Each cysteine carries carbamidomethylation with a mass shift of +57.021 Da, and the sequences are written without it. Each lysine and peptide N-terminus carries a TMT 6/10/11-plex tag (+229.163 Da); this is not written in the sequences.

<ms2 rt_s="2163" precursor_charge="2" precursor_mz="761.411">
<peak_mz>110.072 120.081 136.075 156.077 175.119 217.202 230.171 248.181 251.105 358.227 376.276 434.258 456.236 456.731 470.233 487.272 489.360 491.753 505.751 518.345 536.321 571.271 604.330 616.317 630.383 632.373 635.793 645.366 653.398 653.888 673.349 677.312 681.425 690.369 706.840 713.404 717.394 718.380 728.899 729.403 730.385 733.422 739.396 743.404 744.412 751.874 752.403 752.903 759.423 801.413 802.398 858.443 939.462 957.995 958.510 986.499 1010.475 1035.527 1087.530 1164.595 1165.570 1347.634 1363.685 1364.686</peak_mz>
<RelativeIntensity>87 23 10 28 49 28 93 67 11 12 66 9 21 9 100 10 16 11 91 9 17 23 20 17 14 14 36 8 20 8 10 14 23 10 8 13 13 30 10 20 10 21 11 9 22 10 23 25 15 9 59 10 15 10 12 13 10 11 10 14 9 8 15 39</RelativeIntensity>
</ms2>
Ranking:
1. QEEIQETFIR | very strong, 99%
PTMs: only the fixed ones
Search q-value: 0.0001
Taxon: Rattus norvegicus
Measured neutral mass: 1520.807 Da
Order not shown by the fragments: Q5-E6, F8-I9
Peak labels:
175.12: y1
536.32: y4
1035.53: y8
1164.60: y9
358.23: b1
487.27: b2
616.32: b3
729.40: b4
986.50: b6
1087.53: b7
958.51: a6
752.40: parent-H2O²⁺
752.90: parent-NH3²⁺
120.08: immonium F
230.17: cleaved tag

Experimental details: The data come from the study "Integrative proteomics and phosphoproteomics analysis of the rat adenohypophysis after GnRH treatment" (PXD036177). organism=Rattus norvegicus. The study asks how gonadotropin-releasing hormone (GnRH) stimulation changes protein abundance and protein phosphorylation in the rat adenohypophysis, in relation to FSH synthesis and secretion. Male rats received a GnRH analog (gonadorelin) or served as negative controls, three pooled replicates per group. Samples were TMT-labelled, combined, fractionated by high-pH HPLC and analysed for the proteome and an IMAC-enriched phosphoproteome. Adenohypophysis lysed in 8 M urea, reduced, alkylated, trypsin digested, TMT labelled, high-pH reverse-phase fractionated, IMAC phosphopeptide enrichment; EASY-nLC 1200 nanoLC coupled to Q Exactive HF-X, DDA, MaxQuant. Recorded for this sample: material: adenohypophysis; multiplexed conditions: negative control and GnRH (gonadorelin) treated. The digestion used trypsin. Fragmentation | HCD.